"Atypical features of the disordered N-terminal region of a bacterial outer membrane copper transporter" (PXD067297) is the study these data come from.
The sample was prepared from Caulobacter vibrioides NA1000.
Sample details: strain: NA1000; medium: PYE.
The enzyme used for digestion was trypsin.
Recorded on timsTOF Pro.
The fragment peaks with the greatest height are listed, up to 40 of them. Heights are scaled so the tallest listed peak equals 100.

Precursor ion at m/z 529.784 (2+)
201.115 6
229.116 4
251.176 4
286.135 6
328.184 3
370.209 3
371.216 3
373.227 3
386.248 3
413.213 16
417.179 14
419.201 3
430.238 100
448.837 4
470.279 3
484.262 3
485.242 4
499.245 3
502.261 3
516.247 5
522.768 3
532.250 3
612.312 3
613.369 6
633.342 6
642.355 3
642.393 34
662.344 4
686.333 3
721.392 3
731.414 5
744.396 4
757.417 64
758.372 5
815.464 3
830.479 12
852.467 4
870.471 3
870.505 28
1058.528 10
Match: GMLDLVPSAR
Est. probability: 85%
Modified residues: none
Formula: C45H79N13O14S
Monoisotopic mass: 1057.5590 Da
Bonds covered: 4 of 9
Taxon: Caulobacter vibrioides
Measured neutral mass: 1057.553 Da
Termini: one end was not made by the enzyme
Order not fixed by the main ion series: G1-M2, L5-V6, P7-R10
Marked peaks: 229.116: internal LD, 328.184: internal DLV, 370.209: y7-H2O++, 413.213: y4-NH3, 417.179: b4, 430.238: y4, 642.393: y6, 757.417: y7, 870.505: y8